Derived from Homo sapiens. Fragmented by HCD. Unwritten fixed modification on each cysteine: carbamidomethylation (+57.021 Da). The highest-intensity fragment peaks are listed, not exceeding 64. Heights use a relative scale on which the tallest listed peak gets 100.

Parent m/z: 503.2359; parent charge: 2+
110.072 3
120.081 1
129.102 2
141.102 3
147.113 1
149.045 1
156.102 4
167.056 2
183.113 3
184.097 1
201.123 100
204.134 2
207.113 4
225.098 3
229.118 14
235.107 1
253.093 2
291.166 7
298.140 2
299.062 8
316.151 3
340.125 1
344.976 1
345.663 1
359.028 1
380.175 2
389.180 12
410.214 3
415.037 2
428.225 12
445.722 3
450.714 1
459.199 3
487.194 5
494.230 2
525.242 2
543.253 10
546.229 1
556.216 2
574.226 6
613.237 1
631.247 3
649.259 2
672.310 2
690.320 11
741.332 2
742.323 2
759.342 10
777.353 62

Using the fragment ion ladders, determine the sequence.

For the precursor at m/z 503.2359 in charge state 2+, the neutral mass is 1004.457 Da.

y ions: C-terminus first, starting mass water plus a proton (19.018):
y1 147.113: +128.095 = K
y2 204.134: +57.021 = G
y3 291.166: +87.032 = S
y4 428.225: +137.059 = H
y5 543.253: +115.028 = D
y6 690.320: +147.067 = F
y7 777.353: +87.033 = S
Going from the last y ion to the whole peptide (MH+): 228.11 = maybe D + L/I, or E + V, or M + P; order not shown

Beginning at a proton (1.007), read the b ions from the N-terminus:
b2 229.118: +228.111 = maybe D + L/I, or E + V, or M + P; order not shown
b3 316.151: +87.033 = S

From these steps alone: <228.111>SFDHSGK.

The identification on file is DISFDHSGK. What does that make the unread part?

Gap 228.111 -> DI (228.111)
The peptide's calculated mass is 1004.456 Da.

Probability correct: 99%
Assigned peaks: a2+ 201.123 | y7+ 777.353 | b2+ 229.118 | y7++ 389.180 | y4+ 428.225 | y6+ 690.320 | y5+ 543.253 | y7-H2O+ 759.342 | y3+ 291.166 | internal SFDH 487.194 | internal SF-CO 207.113 | internal HS 225.098 | immonium H 110.072 | y4-H2O+ 410.214 | b3+ 316.151 | y8++ 445.722 | b3-H2O+ 298.140 | internal DH 253.093 | y5-H2O+ 525.242 | y7-H2O++ 380.175 | y1-H2O+ 129.102 | y2+ 204.134 | y6-H2O+ 672.310 | parent-H2O++ 494.230 | immonium F 120.081 | y1+ 147.113 | y6++ 345.663 | internal DHS 340.125 | internal SF 235.107